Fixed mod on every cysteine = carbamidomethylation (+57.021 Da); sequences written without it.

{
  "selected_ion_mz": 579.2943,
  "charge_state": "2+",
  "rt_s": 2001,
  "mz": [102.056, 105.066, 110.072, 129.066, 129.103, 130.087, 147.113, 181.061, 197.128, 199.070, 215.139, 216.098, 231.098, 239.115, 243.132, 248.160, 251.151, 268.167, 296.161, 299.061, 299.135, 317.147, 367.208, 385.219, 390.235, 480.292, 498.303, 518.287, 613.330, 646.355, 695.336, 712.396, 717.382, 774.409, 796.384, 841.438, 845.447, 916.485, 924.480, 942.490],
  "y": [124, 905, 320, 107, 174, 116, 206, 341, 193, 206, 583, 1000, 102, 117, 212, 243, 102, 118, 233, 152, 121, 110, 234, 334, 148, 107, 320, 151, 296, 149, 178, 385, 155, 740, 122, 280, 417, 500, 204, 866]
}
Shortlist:
1) SQTEVDLHTK - 99%
Modifications: none | Elemental formula: C48H80N14O19 | Monoisotopic mass: 1156.5724 Da | Precursor error: +1.4 ppm | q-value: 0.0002 | Observed mass: 1156.574 Da
Labelled peaks: 147.11: y1, 248.16: y2, 385.22: y3, 498.30: y4, 613.33: y5, 712.40: y6, 841.44: y7, 942.49: y8, 216.10: b2, 317.15: b3, 129.10: y1-H2O, 130.09: y1-NH3, 367.21: y3-H2O, 480.29: y4-H2O, 924.48: y8-H2O, 199.07: b2-NH3, 299.14: b3-H2O, 231.10: internal-TE, 239.12: internal-HT, 251.15: internal-LH, 102.06: imm(E), 110.07: imm(H)

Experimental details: Proteolytic enzyme: trypsin. Acquisition was done on Q Exactive.